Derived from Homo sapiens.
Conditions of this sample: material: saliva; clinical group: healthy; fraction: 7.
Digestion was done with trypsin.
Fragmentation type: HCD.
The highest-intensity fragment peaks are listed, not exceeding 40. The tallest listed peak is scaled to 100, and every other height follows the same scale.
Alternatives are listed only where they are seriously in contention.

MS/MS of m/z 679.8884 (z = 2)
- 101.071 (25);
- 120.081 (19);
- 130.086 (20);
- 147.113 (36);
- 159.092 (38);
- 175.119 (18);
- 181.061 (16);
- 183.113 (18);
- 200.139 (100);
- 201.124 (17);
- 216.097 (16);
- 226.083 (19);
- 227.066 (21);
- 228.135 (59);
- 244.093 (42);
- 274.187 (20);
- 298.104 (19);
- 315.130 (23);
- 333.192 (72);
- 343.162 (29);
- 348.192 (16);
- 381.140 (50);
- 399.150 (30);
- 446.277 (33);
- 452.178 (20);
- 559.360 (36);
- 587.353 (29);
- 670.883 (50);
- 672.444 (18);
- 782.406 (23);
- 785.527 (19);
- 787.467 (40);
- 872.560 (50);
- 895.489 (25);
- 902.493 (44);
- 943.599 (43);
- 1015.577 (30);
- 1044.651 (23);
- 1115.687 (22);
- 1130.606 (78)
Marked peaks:
m/z 147.113: y(1)
m/z 333.192: y(2)
m/z 446.277: y(3)
m/z 559.360: y(4)
m/z 672.444: y(5)
m/z 785.527: y(6)
m/z 872.560: y(7)
m/z 943.599: y(8)
m/z 1044.651: y(9)
m/z 1115.687: y(10)
m/z 244.093: b(2)
m/z 315.130: b(3)
m/z 130.086: y(1)-NH3
m/z 226.083: b(2)-H2O
m/z 227.066: b(2)-NH3
m/z 298.104: b(3)-NH3
m/z 399.150: b(4)-NH3
m/z 782.406: b(8)-H2O
m/z 895.489: b(9)-H2O
m/z 101.071: a(1)
m/z 216.097: a(2)
m/z 670.883: precursor-H2O++
m/z 183.113: SL-H2O internal
m/z 201.124: SL internal
m/z 159.092: imm(W)
Peptide call: QDATASLILLWK
Match confidence: 0.99
PTMs: none | Elemental formula: C63H103N15O18 | Mass error: +1.2 ppm | From protein: Delta and Notch-like epidermal growth factor-related receptor (DNER, Q8NFT8) | Protein positions: 230-241 | Organism: Homo sapiens | Precursor neutral mass: 1357.762 Da